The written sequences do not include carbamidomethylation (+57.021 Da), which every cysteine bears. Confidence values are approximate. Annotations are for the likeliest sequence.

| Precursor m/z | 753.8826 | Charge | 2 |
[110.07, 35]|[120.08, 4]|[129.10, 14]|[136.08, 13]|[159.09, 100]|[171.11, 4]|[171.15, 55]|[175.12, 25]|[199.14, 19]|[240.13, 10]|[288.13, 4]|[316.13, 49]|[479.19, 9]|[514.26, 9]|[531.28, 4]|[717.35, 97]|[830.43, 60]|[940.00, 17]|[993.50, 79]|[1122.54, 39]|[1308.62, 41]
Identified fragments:
- imm(W), 159.09
- y6, 717.35
- y8, 993.50
- y7, 830.43
- a2, 171.15
- internal-WE, 316.13
- y10, 1308.62
- y9, 1122.54
- y1, 175.12
- b2, 199.14
- imm(Y), 136.08
- b4, 514.26
- internal-WEY, 479.19
- internal-WE-CO, 288.13
- y4, 531.28
- internal-LG, 171.11
Candidates: {"VVWEYLGEEINR": 0.99}
Mods: none; Theoretical neutral mass: 1505.7514 Da; Precursor error: -0.5 ppm; Intensity explained: 88%; Backbone bonds with an ion: 7 of 11; Source protein: Transcriptional regulator, Cro/CI family (PP_0497, Q88QJ4); Residues: 220-231; Taxon: Pseudomonas putida; Order not shown by the fragments: G7-E8, E9-N11

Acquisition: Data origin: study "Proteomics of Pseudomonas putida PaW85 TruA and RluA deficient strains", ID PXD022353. The sample was prepared from Pseudomonas putida KT2440. Proteins were proteolysed with trypsin. Spectra from LTQ Orbitrap XL.